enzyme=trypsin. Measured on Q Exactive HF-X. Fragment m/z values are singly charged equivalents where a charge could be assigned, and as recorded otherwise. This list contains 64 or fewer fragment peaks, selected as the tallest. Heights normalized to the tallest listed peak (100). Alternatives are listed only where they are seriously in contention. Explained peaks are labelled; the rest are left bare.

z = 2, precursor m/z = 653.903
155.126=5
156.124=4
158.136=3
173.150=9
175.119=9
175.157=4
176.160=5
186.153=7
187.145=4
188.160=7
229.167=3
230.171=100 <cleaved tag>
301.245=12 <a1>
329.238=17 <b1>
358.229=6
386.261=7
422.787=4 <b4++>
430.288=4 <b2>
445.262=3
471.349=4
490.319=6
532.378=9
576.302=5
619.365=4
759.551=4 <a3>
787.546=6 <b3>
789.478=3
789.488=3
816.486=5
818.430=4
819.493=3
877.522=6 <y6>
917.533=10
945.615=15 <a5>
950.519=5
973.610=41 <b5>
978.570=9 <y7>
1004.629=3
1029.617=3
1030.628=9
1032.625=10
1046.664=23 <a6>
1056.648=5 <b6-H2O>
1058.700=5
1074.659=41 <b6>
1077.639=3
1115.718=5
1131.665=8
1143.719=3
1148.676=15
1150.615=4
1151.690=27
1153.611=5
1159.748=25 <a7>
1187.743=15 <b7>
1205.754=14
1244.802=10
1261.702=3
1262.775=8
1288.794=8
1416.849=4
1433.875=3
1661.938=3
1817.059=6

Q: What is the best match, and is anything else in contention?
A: (tmt)-VTK(tmt)GETLT
Match confidence: 0.99

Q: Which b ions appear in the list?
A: b1, b2, b3, b4, b5, b6 and b7.